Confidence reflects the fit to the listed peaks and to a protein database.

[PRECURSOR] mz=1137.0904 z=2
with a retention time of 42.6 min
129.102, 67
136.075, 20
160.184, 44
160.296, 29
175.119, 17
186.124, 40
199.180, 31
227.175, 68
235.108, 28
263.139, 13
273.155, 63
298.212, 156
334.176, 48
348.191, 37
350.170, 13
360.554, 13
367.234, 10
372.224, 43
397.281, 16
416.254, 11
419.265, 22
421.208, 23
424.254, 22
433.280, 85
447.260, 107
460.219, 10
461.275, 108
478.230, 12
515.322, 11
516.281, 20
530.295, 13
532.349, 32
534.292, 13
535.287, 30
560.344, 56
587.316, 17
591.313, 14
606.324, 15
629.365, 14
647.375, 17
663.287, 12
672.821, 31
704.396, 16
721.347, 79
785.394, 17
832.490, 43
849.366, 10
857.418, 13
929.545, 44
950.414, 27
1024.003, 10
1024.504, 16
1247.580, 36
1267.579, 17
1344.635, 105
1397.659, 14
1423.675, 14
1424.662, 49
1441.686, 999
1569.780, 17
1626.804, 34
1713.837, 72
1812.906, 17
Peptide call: IIAYVSGKPPPTVTWNMNER (confident, 99%)
Molecular formula: C103H161N27O29S
Calculated monoisotopic mass: 2272.1674 Da
Mass error: -0.5 ppm
Share of listed intensity explained: 86%
Backbone bonds with an ion: 13 of 19
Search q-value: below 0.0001
Species: Homo sapiens
Neutral mass: 2272.166 Da
Peak labels: y1 (175.119), y5 (663.287), y6 (849.366), y7 (950.414), y10 (1247.580), y11 (1344.635), y11++ (672.821), y12 (1441.686), y12++ (721.347), y13 (1569.780), y13++ (785.394), y14 (1626.804), y15 (1713.837), y15++ (857.418), y16 (1812.906), y18++ (1024.003), b2 (227.175), b3 (298.212), b4 (461.275), b5 (560.344), b6 (647.375), b7 (704.396), b8 (832.490), b9 (929.545), y12-H2O (1423.675), y12-NH3 (1424.662), b6-H2O (629.365), a2 (199.180), a4 (433.280), a5 (532.349), internal GK (186.124), internal AY (235.108), internal YV (263.139), internal SGK (273.155), internal AYV (334.176), internal IAY (348.191), internal YVS (350.170), internal VSGK (372.224), internal AYVS (421.208), internal IAYV (447.260), imm(Y) (136.075), y18++ M+1 (1024.504)

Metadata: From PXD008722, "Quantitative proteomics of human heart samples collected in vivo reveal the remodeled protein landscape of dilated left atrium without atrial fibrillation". Species: Homo sapiens. Sample conditions: material: right atrium biopsy; clinical group: mitral valve regurgitation; fraction: 6. Peptides were generated by digestion with trypsin. Fragment spectra were generated by HCD and measured on Q Exactive.